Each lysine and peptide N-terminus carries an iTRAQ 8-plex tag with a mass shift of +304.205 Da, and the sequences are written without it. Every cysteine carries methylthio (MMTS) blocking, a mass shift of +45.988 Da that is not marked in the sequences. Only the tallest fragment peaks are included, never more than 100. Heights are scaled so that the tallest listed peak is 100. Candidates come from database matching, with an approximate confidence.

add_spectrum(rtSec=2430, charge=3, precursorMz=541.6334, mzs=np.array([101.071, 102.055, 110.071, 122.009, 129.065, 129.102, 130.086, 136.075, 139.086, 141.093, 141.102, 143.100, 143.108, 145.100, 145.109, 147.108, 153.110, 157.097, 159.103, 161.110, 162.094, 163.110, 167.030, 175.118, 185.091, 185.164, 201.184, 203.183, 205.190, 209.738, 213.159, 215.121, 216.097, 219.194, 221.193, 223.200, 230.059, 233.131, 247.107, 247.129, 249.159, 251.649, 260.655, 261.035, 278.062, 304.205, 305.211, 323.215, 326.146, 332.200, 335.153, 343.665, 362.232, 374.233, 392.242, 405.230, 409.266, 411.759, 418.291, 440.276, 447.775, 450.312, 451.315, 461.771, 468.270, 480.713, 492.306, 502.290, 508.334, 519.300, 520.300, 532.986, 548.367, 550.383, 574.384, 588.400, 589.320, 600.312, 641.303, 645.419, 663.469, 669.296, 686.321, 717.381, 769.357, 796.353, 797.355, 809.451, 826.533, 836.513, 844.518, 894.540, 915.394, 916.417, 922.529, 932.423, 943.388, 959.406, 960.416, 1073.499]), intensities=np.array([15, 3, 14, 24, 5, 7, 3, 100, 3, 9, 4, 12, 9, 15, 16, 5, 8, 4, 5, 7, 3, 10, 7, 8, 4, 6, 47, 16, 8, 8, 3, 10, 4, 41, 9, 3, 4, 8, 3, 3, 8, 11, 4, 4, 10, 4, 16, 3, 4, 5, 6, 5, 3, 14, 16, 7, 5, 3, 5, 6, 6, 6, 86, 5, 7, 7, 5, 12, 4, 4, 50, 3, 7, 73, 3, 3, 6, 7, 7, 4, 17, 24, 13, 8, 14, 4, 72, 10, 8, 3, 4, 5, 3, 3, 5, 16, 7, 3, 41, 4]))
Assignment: SQCQYIVK, probability 0.99
Calculated monoisotopic mass: 1621.8781 Da
Precursor error: +0.1 ppm
Matched intensity: 51%
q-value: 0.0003
Order not fixed by the main ion series: none
Peak labels: {"136.075": "imm(Y)", "451.315": "y_1", "550.383": "y_2", "797.355": "b_4", "520.300": "b_2", "960.416": "b_5", "669.296": "b_3", "663.469": "y_3", "392.242": "b_1", "932.423": "a_5", "305.211": "whole tag", "101.071": "imm(Q)", "769.357": "a_4", "502.290": "b_2-18", "278.062": "int. QC", "826.533": "y_4", "943.388": "b_5-17", "641.303": "a_3", "185.164": "int. IV-28", "492.306": "a_2", "1073.499": "b_6", "213.159": "int. IV"}

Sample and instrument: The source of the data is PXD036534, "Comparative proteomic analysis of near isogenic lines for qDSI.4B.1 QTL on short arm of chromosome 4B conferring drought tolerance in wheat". Source organism: Triticum aestivum. Experimental condition: strain: near-isogenic line pair qDSI.4B.1-8; material: flag leaf; time: 7 days after anthesis; fraction: 8. The digest was prepared with trypsin. Note that the instrument was Q Exactive HF.